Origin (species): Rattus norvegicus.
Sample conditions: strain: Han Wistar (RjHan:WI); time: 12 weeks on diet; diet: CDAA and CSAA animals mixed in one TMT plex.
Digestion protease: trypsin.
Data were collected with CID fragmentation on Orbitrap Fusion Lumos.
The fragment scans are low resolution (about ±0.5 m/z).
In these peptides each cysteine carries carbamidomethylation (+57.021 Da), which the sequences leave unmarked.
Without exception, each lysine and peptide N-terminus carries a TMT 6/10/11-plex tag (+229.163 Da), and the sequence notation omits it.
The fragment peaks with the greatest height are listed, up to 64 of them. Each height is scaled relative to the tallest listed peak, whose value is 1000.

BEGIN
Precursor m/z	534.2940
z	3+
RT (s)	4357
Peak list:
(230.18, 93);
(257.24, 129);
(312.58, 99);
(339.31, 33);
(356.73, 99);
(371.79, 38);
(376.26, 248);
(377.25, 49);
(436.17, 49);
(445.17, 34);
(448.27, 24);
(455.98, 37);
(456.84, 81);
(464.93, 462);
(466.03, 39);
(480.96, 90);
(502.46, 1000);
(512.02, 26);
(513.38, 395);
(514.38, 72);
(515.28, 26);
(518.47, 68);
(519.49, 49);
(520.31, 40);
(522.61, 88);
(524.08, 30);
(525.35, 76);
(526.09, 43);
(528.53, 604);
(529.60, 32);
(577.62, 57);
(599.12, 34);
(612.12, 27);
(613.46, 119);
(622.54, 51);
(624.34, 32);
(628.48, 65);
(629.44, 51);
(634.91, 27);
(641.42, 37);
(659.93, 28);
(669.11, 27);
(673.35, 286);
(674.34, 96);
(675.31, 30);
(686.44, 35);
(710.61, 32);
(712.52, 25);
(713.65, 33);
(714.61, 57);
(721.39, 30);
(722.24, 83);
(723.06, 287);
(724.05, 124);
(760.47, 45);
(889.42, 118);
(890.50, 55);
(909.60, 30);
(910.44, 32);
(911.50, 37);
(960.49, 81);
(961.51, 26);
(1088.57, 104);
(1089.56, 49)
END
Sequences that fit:
1. LSQDSEAQHK (confidence 99%)
Modifications: only the fixed ones; Chemical formula: C62[13C]8H115N17[15N]2O23; Mass error: -1.3 ppm; Cleavages seen: 7 of 9; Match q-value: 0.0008; Source protein: Early endosome antigen 1 (Eea1, A0A8I6AIN6); Precursor neutral mass: 1599.860 Da
Marked peaks:
- 376.26: y1
- 513.38: y2
- 257.24: y2²⁺
- 641.42: y3
- 712.52: y4
- 356.73: y4²⁺
- 464.93: y6²⁺
- 522.61: y7²⁺
- 673.35: b4
- 760.47: b5
- 889.42: b6
- 960.49: b7
- 480.96: b7²⁺
- 1088.57: b8
- 613.46: b9²⁺
- 624.34: y3-NH3
- 911.50: y6-NH3
- 528.53: parent-H2O³⁺
- 377.25: y1 iso1
- 514.38: y2 iso1
- 674.34: b4 iso1
- 890.50: b6 iso1
- 961.51: b7 iso1
- 1089.56: b8 iso1